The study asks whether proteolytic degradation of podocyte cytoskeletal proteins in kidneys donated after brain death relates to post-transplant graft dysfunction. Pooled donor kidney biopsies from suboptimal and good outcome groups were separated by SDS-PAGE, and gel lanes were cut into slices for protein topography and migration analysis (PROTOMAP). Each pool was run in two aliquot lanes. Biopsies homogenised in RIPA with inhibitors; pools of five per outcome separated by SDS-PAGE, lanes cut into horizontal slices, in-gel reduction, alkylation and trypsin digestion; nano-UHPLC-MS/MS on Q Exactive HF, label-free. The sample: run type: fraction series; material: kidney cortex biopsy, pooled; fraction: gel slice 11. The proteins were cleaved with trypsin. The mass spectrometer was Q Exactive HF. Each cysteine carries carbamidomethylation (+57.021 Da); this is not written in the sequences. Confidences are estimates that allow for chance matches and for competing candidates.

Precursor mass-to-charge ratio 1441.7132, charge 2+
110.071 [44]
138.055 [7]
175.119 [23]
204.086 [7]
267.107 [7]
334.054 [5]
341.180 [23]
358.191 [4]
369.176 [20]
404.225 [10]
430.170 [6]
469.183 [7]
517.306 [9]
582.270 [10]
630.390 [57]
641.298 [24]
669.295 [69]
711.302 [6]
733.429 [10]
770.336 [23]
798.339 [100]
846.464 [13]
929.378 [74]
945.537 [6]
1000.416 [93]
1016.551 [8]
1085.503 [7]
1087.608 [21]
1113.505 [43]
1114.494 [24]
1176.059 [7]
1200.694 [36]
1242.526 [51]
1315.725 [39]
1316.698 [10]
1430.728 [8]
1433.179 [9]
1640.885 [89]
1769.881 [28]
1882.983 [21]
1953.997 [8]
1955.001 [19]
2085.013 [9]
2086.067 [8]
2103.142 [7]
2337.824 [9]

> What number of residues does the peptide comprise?
26 residues.

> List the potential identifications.
* (pyro)-QGSLYHEMAIEPLDDIAAVTDILTQR, 99%

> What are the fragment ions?
imm H 110.07
y1 175.12
internal HE 267.11
a4 341.18
b4 369.18
y3 404.23
internal YHE 430.17
internal HEMA 469.18
y4 517.31
y5 630.39
a6 641.30
b6 669.30
b7 798.34
y7 846.46
b8 929.38
y8 945.54
b9 1000.42
a10 1085.50
y10 1087.61
b10 1113.51
y11 1200.69
b11 1242.53
y12 1315.73
y13 1430.73
precursor-NH3 2+ 1433.18
y15 1640.89
y17 1882.98